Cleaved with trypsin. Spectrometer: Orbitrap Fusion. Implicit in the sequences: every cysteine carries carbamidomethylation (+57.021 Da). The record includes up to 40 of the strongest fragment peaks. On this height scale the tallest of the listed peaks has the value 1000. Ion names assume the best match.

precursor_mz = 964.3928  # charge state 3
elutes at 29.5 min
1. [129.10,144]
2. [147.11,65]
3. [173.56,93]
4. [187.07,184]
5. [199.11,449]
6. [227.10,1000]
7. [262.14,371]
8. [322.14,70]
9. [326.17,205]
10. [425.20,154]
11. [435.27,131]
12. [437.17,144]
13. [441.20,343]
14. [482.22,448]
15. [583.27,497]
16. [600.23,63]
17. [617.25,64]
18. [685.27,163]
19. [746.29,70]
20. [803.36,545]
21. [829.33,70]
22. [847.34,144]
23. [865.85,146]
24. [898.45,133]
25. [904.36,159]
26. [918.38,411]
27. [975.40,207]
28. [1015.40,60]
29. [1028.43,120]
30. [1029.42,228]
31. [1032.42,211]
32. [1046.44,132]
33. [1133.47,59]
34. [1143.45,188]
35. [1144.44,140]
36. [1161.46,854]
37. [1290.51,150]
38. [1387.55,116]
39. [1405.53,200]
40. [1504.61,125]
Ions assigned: 147.11 [y1]; 262.14 [y2]; 425.20 [y3]; 482.22 [y4]; 583.27 [y5]; 803.36 [y7]; 918.38 [y8]; 1046.44 [y9]; 1290.51 [y11]; 1405.53 [y12]; 1504.61 [y13]; 617.25 [b6]; 746.29 [b7]; 847.34 [b8]; 904.36 [b9]; 975.40 [b10]; 1032.42 [b11]; 1161.46 [b12]; 1387.55 [b14]; 865.85 [b17²⁺]; 129.10 [y1-H2O]; 1028.43 [y9-H2O]; 1029.42 [y9-NH3]; 227.10 [b2-NH3]; 600.23 [b6-NH3]; 829.33 [b8-H2O]; 1015.40 [b11-NH3]; 1143.45 [b12-H2O]; 1144.44 [b12-NH3]; 1133.47 [a12]; 187.07 [GE internal]; 322.14 [GYT internal]; 326.17 [PEV internal]; 437.17 [N[Deamidated]GYT internal]; 441.20 [PEVD internal]; 685.27 [PEVDED internal]
First choice: KDDSGNETGAGEPEVDEDQN[Deamidated]GYTGYDK [0.99]
Modified residues: deamidation on N20
Formula: C117H171N31O55
Mass error: +1.0 ppm
Share of listed intensity explained: 91%
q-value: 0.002
Order not shown by the fragments: K1-N6, P13-E14, G21-Y22